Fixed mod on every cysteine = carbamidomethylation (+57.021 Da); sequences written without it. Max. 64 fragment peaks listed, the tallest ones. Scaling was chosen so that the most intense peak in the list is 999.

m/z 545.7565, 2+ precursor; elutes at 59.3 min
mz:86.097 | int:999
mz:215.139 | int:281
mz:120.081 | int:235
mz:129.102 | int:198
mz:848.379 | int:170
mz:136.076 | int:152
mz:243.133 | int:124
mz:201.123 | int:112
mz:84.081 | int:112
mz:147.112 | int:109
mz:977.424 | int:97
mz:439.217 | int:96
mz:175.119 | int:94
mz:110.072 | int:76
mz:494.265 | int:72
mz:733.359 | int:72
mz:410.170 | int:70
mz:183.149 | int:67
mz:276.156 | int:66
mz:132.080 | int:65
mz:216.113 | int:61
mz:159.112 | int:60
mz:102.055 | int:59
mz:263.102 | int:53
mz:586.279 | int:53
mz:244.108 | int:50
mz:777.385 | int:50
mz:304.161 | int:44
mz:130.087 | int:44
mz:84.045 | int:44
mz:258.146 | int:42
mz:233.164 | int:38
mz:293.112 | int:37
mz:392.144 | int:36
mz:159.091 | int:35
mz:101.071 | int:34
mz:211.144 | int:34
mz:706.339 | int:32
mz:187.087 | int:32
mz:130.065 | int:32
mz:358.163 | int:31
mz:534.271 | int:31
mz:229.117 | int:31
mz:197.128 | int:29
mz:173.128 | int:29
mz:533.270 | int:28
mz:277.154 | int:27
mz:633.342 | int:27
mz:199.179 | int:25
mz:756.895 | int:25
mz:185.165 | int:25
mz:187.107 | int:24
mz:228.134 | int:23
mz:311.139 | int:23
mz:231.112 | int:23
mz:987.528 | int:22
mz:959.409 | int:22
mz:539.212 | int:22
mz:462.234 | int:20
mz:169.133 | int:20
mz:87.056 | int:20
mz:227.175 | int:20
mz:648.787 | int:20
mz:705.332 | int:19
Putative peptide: IEDFFYEK (99%)
Mods: none | Precursor error: -3.1 ppm | Cleavages seen: 7 of 7 | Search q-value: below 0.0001
Fragment assignments: 86.10 Imm-L/I, 215.14 a2, 120.08 Imm-F, 129.10 y1-H2O, 848.38 y6, 136.08 Imm-Y, 243.13 b2, 84.08 Imm-K-NH3, 147.11 y1, 977.42 y7, 439.22 y3, 733.36 y5, 410.17 int DFF, 276.16 y2, 102.06 Imm-E, 263.10 int DF, 586.28 y4, 130.09 y1-NH3, 84.05 Imm-E-H2O, 258.15 y2-H2O, 293.11 int YE, 392.14 int EDF, 358.16 b3, 311.14 int FY, 959.41 y7-H2O, 539.21 int EDFF

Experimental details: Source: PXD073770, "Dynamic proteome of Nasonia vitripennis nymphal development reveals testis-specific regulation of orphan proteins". Sample origin: Nasonia vitripennis. Tissues crushed in liquid nitrogen, lysed in PBS with 0.1% SDS and protease inhibitors; 15 µg short-run SDS-PAGE, single band in-gel reduced, alkylated, trypsin-digested; label-free nanoLC-MS/MS on Q Exactive HF. Digestion protease: trypsin. Which instrument? Q Exactive HF.